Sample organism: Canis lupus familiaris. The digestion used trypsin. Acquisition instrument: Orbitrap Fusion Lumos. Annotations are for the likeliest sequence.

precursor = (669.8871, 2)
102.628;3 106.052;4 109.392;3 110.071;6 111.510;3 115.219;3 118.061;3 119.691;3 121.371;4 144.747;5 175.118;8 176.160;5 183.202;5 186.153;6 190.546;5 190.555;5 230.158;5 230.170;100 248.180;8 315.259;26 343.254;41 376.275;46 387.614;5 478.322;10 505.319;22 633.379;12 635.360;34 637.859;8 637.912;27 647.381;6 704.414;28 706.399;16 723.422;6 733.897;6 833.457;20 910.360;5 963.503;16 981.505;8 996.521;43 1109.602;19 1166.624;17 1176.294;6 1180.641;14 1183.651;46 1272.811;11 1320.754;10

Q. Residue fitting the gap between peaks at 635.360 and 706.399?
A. Subtraction gives 71.039, which matches the residue mass of alanine (A) (71.037).

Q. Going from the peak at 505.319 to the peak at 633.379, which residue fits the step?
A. With a residue mass of 128.059, glutamine (Q) matches the gap of 128.060.

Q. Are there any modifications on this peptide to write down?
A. Yes. Modification list: a TMT 6/10/11-plex tag on the N-terminus and a TMT 6/10/11-plex tag on K7.

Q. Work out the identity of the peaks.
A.
mz,ion
376.275,y1 +K[+229.1629]
505.319,y2 +E
633.379,y3 +Q
704.414,y4 +A
833.457,y5 +E
996.521,y6 +Y
343.254,b1 +[+229.1629]-L
635.360,b3 +YE
706.399,b4 +A
963.503,b6 +QE
315.259,a1
478.322,a2
230.170,cleaved tag

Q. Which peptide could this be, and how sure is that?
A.
1. [+229.1629]-LYEAQEK[+229.1629]	near certain

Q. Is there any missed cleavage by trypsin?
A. Zero missed sites.